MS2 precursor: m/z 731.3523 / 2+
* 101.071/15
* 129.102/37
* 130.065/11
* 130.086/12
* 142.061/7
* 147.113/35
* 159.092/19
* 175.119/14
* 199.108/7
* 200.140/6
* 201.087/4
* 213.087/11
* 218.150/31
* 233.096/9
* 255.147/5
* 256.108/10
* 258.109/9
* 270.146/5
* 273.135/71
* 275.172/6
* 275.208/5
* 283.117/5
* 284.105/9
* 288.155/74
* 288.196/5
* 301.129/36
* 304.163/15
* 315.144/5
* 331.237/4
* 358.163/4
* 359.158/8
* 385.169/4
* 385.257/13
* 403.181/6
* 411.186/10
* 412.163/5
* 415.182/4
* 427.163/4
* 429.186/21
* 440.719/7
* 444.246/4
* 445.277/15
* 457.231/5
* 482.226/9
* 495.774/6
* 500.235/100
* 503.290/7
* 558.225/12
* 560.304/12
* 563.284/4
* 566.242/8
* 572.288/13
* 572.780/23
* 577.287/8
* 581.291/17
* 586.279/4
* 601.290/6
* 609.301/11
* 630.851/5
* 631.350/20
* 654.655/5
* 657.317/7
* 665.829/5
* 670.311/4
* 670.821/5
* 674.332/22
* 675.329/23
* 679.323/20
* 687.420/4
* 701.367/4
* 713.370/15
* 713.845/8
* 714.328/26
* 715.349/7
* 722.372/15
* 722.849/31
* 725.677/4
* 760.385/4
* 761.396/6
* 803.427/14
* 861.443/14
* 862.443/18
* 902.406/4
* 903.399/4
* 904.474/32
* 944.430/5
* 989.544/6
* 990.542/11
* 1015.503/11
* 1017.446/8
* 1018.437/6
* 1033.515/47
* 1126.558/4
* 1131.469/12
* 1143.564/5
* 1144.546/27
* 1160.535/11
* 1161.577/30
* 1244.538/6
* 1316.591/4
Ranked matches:
1. NWQETKDDNLAK [0.99]
Modified residues: none
Chemical formula: C62H96N18O23
Calculated monoisotopic mass: 1460.6896 Da
Precursor mass error: +0.3 ppm
Intensity explained: 49%
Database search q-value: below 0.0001
Protein: Metal-dependent phosphohydrolase HD sub domain protein (Celly_1627, F0RAA7)
Location: 179-190
Precursor neutral mass: 1460.690 Da
Matched peaks:
mz,ion
101.07,immonium Q
129.10,y1-H2O
130.09,y1-NH3
147.11,y1
159.09,immonium W
200.14,y2-H2O
218.15,y2
258.11,int QE
273.14,a2
283.12,b2-H2O
284.11,b2-NH3
301.13,b2
315.14,int WQ
331.24,y3
359.16,int QET
412.16,b3-NH3
429.19,b3
445.28,y4
558.23,b4
560.30,y5
566.24,b9^2+
572.29,y10-H2O^2+
572.78,y10-NH3^2+
581.29,y10^2+
657.32,y6-H2O
674.33,y11^2+
675.33,y6
803.43,y7
902.41,b7
904.47,y8
1015.50,y9-H2O
1033.52,y9
1131.47,b9
1143.56,y10-H2O
1144.55,y10-NH3
1161.58,y10

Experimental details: Organisms in this study: Cellulophaga lytica and Pseudosulfitobacter pseudonitzschiae. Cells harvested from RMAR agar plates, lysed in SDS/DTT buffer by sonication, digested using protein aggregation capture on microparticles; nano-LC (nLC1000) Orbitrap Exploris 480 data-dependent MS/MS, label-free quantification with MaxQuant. For digestion, trypsin was used. Acquired on Orbitrap Exploris 480 with HCD.